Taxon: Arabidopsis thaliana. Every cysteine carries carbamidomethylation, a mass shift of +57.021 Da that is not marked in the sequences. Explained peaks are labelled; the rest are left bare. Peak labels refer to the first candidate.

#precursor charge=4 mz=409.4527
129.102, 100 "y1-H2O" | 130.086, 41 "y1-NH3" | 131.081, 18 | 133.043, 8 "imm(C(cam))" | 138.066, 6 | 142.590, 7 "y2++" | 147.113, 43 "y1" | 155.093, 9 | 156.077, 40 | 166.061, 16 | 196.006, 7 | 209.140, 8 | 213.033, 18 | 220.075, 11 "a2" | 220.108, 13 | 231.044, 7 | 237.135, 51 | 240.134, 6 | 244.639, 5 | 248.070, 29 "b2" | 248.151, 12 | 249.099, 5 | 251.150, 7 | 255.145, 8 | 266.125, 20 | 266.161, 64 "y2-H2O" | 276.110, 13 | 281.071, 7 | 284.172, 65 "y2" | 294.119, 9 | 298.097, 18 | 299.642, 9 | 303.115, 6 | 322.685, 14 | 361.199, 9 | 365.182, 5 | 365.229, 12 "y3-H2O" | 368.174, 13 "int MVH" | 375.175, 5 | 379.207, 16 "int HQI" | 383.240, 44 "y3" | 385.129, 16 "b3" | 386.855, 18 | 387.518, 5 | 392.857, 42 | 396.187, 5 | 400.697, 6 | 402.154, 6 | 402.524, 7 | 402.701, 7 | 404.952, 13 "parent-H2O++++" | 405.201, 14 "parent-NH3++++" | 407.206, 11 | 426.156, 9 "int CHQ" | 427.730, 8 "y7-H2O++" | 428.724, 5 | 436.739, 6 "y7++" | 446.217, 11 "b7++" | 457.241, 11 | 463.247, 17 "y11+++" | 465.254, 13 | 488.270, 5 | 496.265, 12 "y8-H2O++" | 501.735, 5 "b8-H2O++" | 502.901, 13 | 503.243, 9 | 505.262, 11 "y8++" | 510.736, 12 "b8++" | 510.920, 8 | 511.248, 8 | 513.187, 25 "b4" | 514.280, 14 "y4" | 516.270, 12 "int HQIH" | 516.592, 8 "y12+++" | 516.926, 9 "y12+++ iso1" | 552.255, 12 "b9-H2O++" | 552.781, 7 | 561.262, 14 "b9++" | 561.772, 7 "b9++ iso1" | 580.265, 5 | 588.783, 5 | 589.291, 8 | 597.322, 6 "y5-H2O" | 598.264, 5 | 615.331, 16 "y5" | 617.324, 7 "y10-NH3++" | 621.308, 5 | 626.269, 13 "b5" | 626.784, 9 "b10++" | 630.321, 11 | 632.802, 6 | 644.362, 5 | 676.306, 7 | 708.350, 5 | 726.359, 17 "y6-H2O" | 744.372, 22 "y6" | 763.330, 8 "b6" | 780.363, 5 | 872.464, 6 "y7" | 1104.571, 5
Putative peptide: SCHQIHKETMVHK (0.99)
Modifications: only the fixed ones | Molecular formula: C68H111N23O20S2 | Bonds covered: 12 of 12 | Neutral mass: 1633.782 Da | Order not fixed by the main ion series: none